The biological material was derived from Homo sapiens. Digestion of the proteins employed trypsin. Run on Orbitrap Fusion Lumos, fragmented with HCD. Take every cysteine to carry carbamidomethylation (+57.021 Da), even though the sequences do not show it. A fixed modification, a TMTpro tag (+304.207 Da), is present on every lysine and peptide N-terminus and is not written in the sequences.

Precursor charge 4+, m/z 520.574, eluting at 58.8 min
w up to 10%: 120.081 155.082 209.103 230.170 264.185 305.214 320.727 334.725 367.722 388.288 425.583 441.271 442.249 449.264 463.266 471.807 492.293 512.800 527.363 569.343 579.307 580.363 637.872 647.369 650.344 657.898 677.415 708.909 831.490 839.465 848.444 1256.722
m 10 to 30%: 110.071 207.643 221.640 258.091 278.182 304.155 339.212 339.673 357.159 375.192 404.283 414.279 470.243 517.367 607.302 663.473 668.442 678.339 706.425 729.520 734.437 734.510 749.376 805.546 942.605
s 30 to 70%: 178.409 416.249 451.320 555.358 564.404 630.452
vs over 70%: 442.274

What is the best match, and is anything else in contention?
HLLPCVIHAAVLK
Confidence: confident, 99%

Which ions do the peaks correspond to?
b1 442.274, y1 451.320, b2 555.358, y2 564.404, b2 2+ 278.182, b3 668.442, internal-PCV 357.159, y4 734.510, y10 2+ 706.425, b1 2+ 221.640, y3 663.473, imm(H) 110.071, y5 805.546, y6 942.605, internal-PC 258.091, internal-PCVIHA 678.339, a1 414.279, internal-LPCV 470.243, internal-PCVIH 607.302, b8 3+ 425.583, b6 2+ 512.800, cleaved tag 305.214, b3 2+ 334.725, b5 2+ 463.266, b7 2+ 569.343, y6 2+ 471.807, b9 3+ 449.264, y9 2+ 657.898, a2 527.363, b10 2+ 708.909, internal-HA 209.103, b8 2+ 637.872, b8-H2O 1256.722

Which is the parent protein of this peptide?
Rab3 GTPase-activating protein catalytic subunit (RAB3GAP1, Q15042), residues 779 to 791.

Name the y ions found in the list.
y1, y2, y3, y4, y5, y6, y9 and y10.

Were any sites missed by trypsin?
There are none.

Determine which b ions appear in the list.
b1, b2, b3, b5, b6, b7, b8, b9 and b10.